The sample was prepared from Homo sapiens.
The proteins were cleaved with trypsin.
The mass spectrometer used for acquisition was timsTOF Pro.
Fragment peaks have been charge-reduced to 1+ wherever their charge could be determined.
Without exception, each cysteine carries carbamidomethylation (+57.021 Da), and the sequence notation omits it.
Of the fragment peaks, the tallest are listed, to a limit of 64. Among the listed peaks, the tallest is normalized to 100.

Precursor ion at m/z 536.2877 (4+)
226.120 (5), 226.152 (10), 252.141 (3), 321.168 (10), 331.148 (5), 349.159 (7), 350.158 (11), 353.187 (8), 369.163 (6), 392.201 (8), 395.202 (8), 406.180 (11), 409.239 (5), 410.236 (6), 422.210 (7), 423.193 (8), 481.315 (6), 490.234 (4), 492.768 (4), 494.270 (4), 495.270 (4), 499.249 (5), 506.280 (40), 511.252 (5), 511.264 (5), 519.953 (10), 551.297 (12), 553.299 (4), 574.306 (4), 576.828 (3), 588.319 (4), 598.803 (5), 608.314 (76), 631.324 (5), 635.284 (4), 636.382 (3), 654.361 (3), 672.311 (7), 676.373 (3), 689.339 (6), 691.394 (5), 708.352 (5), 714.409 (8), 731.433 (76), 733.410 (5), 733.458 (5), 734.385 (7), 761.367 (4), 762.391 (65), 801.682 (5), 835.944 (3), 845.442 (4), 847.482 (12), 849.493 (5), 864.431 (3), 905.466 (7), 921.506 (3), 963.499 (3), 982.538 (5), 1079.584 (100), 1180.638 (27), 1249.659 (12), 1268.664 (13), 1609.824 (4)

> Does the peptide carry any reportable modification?
The answer is no.

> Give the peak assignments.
{"b9++": 353.187, "y3-NH3": 392.201, "y3": 409.239, "b6": 494.270, "y4": 506.280, "b7": 551.297, "internal PGLSTP": 553.299, "b8": 608.314, "y6-NH3": 714.409, "y6": 731.433, "b10": 762.391, "y9": 982.538, "y10": 1079.584, "y11": 1180.638, "y12-H2O": 1249.659}

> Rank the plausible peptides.
GGPKPGGGPGLSTPGGHPKPPHR
Certainty: 0.99
Other candidates: none